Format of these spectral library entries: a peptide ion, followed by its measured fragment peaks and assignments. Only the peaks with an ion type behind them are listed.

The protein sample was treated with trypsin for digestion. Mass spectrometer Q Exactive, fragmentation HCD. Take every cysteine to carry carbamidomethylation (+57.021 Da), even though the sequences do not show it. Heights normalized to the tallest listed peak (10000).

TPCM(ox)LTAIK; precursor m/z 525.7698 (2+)
m/z = 129.10, i = 10000, label = y1-H2O; m/z = 130.09, i = 8291, label = y1-NH3; m/z = 133.04, i = 2396, label = Imm-C(cam); m/z = 147.11, i = 9743, label = y1; m/z = 171.11, i = 5161, label = a2
m/z = 199.11, i = 2164, label = b2; m/z = 260.20, i = 2930, label = y2; m/z = 331.23, i = 1939, label = y3; m/z = 341.13, i = 1356, label = b3-H2O; m/z = 405.13, i = 1910, label = internal PCM(ox)
m/z = 432.28, i = 2514, label = y4; m/z = 443.25, i = 3968, label = y8-CH4SO^2; m/z = 475.25, i = 5106, label = y8^2; m/z = 506.17, i = 871, label = b4; m/z = 518.21, i = 2286, label = internal PCM(ox)L
m/z = 545.37, i = 2837, label = y5; m/z = 601.25, i = 1450, label = b5-H2O; m/z = 619.26, i = 885, label = b5; m/z = 628.40, i = 3113, label = y6-CH4SO; m/z = 690.30, i = 1451, label = internal PCM(ox)LTA
m/z = 692.40, i = 1417, label = y6; m/z = 702.29, i = 834, label = b6-H2O; m/z = 773.33, i = 875, label = b7-H2O; m/z = 788.43, i = 4487, label = y7-CH4SO; m/z = 852.43, i = 3023, label = y7
m/z = 885.48, i = 1135, label = y8-CH4SO; m/z = 949.49, i = 821, label = y8
Posterior probability: 0.99

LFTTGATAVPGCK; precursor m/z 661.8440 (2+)
m/z = 120.08, i = 3860, label = Imm-F; m/z = 129.10, i = 2289, label = y1-H2O; m/z = 130.09, i = 1383, label = y1-NH3; m/z = 147.11, i = 1379, label = y1; m/z = 155.08, i = 297, label = internal PG
m/z = 159.08, i = 315, label = internal TG; m/z = 173.09, i = 307, label = internal AT; m/z = 233.17, i = 3640, label = a2; m/z = 249.12, i = 366, label = internal FT; m/z = 261.16, i = 1514, label = b2
m/z = 307.14, i = 901, label = y2; m/z = 344.20, i = 344, label = b3-H2O; m/z = 362.21, i = 440, label = b3; m/z = 364.16, i = 864, label = y3; m/z = 443.21, i = 437, label = y4-H2O
m/z = 461.22, i = 10000, label = y4; m/z = 560.29, i = 732, label = y5; m/z = 631.33, i = 635, label = y6; m/z = 732.37, i = 844, label = y7; m/z = 803.41, i = 479, label = y8
m/z = 860.43, i = 1102, label = y9; m/z = 862.47, i = 289, label = b9; m/z = 961.49, i = 406, label = y10; m/z = 1062.53, i = 677, label = y11
Posterior probability: 0.99

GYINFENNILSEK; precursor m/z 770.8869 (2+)
m/z = 120.08, i = 7217, label = Imm-F; m/z = 129.10, i = 3521, label = y1-H2O; m/z = 136.08, i = 10000, label = Imm-Y; m/z = 147.11, i = 1996, label = y1; m/z = 173.13, i = 1530, label = internal LS-CO
m/z = 193.10, i = 4482, label = a2; m/z = 201.12, i = 1505, label = internal LS; m/z = 221.09, i = 2559, label = b2; m/z = 258.15, i = 1201, label = y2-H2O; m/z = 363.19, i = 1768, label = y3
m/z = 476.27, i = 2106, label = y4; m/z = 1093.55, i = 1460, label = y9; m/z = 1207.59, i = 1895, label = y10
Posterior probability: 0.99

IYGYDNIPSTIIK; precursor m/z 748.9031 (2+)
m/z = 129.10, i = 1788, label = y1-H2O; m/z = 130.09, i = 885, label = y1-NH3; m/z = 136.08, i = 10000, label = Imm-Y; m/z = 147.11, i = 1487, label = y1; m/z = 249.16, i = 5625, label = a2
m/z = 260.20, i = 912, label = y2; m/z = 268.13, i = 700, label = internal PST-H2O; m/z = 277.15, i = 1161, label = b2; m/z = 286.14, i = 593, label = internal PST; m/z = 334.18, i = 1193, label = b3
m/z = 399.22, i = 1436, label = internal IPST; m/z = 450.16, i = 509, label = internal GYDN; m/z = 512.30, i = 645, label = internal PSTII; m/z = 658.41, i = 5234, label = y6; m/z = 885.54, i = 690, label = y8
m/z = 1000.56, i = 1462, label = y9; m/z = 1220.65, i = 1873, label = y11
Posterior probability: 0.99